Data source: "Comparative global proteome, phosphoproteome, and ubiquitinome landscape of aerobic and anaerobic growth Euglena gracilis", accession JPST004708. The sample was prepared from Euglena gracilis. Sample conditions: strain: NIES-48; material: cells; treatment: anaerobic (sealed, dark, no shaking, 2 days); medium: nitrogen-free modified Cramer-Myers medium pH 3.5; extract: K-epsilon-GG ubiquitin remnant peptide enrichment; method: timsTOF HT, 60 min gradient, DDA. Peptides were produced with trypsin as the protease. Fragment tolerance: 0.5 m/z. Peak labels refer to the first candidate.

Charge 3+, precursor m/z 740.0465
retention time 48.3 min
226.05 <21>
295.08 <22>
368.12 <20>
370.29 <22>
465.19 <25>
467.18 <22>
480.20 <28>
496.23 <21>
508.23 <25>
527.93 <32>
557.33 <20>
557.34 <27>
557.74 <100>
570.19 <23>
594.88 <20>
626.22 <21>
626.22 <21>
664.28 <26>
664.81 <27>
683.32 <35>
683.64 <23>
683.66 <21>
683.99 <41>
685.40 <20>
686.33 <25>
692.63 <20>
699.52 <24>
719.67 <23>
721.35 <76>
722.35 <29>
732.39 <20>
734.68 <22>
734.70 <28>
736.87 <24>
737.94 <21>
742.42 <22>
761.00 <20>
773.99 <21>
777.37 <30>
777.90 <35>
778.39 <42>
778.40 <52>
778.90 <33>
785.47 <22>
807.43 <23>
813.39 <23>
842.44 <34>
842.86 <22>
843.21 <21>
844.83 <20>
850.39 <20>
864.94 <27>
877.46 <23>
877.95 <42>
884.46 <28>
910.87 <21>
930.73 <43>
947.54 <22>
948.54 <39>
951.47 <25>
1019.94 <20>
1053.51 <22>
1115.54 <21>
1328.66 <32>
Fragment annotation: 742.42 is y6; 557.74 is y9²⁺; 1328.66 is y11; 664.81 is y11²⁺; 721.35 is y12²⁺; 778.40 is y13²⁺; 842.44 is y14²⁺; 877.95 is y15²⁺; 951.47 is y16²⁺; 683.32 is y17³⁺; 1053.51 is y18²⁺; 465.19 is b4; 664.28 is b6; 777.37 is b7; 496.23 is b9²⁺; 807.43 is b14²⁺; 508.23 is a5
Peptide call: IGFM(+15.99)AQLITLPQFHTEAER (very high, 99%)
Modified residues: oxidation on M4 | Elemental formula: C100H156N26O29S | Precursor mass error: -3.4 ppm | Neutral mass: 2217.118 Da | Order not fixed by the main ion series: P11-F13, T15-R19